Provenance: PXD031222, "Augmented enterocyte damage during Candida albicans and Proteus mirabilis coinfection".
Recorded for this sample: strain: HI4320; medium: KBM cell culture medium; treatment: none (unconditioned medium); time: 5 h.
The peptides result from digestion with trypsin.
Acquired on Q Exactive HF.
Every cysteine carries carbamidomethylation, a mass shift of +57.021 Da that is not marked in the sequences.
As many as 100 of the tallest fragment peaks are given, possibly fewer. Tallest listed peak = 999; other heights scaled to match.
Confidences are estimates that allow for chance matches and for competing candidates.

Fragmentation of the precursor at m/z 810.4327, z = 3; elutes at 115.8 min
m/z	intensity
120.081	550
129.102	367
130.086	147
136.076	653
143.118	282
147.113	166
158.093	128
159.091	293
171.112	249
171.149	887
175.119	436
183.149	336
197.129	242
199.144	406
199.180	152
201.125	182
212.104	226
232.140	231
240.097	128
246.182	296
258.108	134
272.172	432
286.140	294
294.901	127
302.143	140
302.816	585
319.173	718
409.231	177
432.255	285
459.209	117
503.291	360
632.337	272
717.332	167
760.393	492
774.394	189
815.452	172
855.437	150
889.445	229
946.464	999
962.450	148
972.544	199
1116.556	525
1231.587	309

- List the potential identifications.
  - VVINKDTTTIIDGLGEQEAISGR [0.99]

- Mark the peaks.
  y1 (175.12) | y2 (232.14) | y3 (319.17) | y4 (432.26) | y5 (503.29) | y6 (632.34) | y7 (760.39) | y8 (889.45) | y9 (946.46) | y11 (1116.56) | y12 (1231.59) | b2 (199.14) | b9 (972.54) | y1-NH3 (158.09) | y3-NH3 (302.14) | a2 (171.15) | internal GL-CO (143.12) | internal GL (171.11) | internal IS (201.13) | internal EQ-H2O (240.10) | internal EQ (258.11) | internal IDG (286.14)

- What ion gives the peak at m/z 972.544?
  Peak m/z 972.544 -> b9: the first 9 residues (VVINKDTTT), charge 1+.

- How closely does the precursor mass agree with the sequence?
  Error in ppm: -1.9 (calculated m/z 810.4343).

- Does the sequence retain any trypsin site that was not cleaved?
  Count: 1. Location: after K5.